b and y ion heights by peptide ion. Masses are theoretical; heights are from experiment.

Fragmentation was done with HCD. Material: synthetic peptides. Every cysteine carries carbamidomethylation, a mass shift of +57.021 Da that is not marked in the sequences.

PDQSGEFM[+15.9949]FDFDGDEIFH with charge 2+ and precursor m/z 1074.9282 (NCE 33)
(156.077, 999) (y1)
(213.087, 238) (b2)
(303.145, 720) (y2)
(341.146, 324) (b3)
(416.229, 150) (y3)
(428.178, 110) (b4)
(485.199, 58) (b5)
(545.272, 150) (y4)
(614.242, 160) (b6)
(717.320, 203) (y6)
(761.310, 70) (b7)
(832.347, 74) (y7)
(979.416, 175) (y8)
(1055.414, 73) (b9)
(1094.443, 161) (y9)
(1241.511, 134) (y10)

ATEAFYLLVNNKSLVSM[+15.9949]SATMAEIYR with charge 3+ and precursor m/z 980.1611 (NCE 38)
(173.092, 530) (b2)
(175.119, 999) (y1)
(302.135, 802) (b3)
(326.177, 245) (y5^2)
(338.182, 298) (y2)
(373.172, 453) (b4)
(451.266, 351) (y3)
(520.240, 270) (b5)
(580.309, 342) (y4)
(651.346, 378) (y5)
(782.387, 386) (y6)
(796.388, 259) (b7)
(883.434, 777) (y7)
(954.471, 382) (y8)
(1041.503, 875) (y9)
(1188.539, 238) (y10)
(1275.571, 301) (y11)
(1374.639, 231) (y12)

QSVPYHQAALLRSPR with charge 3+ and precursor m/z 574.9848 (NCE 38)
(175.119, 256) (y1)
(216.098, 128) (b2)
(272.172, 53) (y2)
(315.166, 112) (b3)
(359.204, 48) (y3)
(442.277, 66) (y8^2)
(506.307, 196) (y9^2)
(574.836, 366) (y10^2)
(656.368, 166) (y11^2)
(704.894, 999) (y12^2)
(754.428, 92) (y13^2)
(797.944, 40) (y14^2)
(883.547, 34) (y8)

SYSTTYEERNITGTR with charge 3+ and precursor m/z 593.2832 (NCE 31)
(175.119, 17) (y1)
(251.103, 91) (b2)
(333.188, 7) (y3)
(338.135, 15) (b3)
(409.236, 25) (y7^2)
(434.236, 19) (y4)
(473.757, 43) (y8^2)
(538.278, 30) (y9^2)
(547.320, 2) (y5)
(619.810, 90) (y10^2)
(661.363, 14) (y6)
(670.334, 139) (y11^2)
(720.857, 185) (y12^2)
(764.374, 999) (y13^2)
(845.905, 19) (y14^2)

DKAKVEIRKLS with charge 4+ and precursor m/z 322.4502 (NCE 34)
(106.050, 999) (y1)
(219.134, 84) (y2)
(244.129, 320) (b2)
(249.157, 66) (y6^3)
(271.668, 46) (b5^2)
(308.711, 445) (y5^2)
(314.191, 119) (b8^3)
(315.166, 409) (b3)
(336.190, 40) (b6^2)
(347.229, 78) (y3)
(348.557, 190) (y9^3)
(373.232, 480) (y6^2)
(391.256, 37) (y10^3)
(394.584, 107) (b10^3)
(422.766, 730) (y7^2)
(443.261, 70) (b4)
(470.782, 34) (b8^2)
(486.814, 222) (y8^2)
(503.330, 243) (y4)
(522.332, 114) (y9^2)
(542.330, 42) (b5)
(616.414, 429) (y5)
(745.457, 543) (y6)
(844.525, 255) (y7)

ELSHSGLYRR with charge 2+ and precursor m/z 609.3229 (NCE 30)
(175.119, 922) (y1)
(243.134, 52) (b2)
(444.744, 342) (y7^2)
(467.225, 77) (b4)
(488.260, 526) (y8^2)
(522.267, 136) (b9^2)
(544.802, 999) (y9^2)
(554.257, 151) (b5)
(664.389, 135) (y5)
(724.362, 64) (b7)
(751.421, 265) (y6)
(887.426, 42) (b8)
(1043.527, 497) (b9)